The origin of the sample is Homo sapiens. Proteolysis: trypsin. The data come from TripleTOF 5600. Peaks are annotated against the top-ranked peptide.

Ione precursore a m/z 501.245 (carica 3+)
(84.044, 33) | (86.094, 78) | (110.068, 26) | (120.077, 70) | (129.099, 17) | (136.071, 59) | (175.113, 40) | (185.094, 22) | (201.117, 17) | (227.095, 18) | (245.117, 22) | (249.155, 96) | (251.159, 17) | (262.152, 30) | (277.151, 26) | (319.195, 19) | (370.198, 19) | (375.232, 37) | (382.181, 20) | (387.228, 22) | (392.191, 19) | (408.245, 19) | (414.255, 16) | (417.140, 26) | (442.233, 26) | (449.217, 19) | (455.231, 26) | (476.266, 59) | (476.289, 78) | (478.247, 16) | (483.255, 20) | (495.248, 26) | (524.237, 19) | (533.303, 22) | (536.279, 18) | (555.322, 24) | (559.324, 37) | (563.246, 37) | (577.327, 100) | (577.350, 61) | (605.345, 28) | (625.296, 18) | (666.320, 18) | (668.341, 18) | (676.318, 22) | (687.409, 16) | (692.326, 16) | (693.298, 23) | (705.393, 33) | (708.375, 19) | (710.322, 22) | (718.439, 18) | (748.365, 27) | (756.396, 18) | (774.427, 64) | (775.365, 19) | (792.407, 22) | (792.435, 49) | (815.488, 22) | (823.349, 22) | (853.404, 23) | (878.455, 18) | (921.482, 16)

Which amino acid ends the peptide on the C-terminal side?
That is arginine (R).

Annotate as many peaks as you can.
577.327 -> y5, 249.155 -> a2, 86.094 -> imm L/I, 476.289 -> y4, 375.232 -> y3, 559.324 -> y5-H2O, 563.246 -> b5, 705.393 -> y6, 84.044 -> imm Q-NH3, 262.152 -> y2, 277.151 -> b2, 495.248 -> p-H2O+++, 693.298 -> b6-NH3, 710.322 -> b6, 792.407 -> y7, 921.482 -> y8-H2O

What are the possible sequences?
LYGNDFSQTTISR
Match probability: 0.99

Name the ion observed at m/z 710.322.
The peak at m/z 710.322 comes from b6, that is, the first 6 residues (LYGNDF), charge 1+.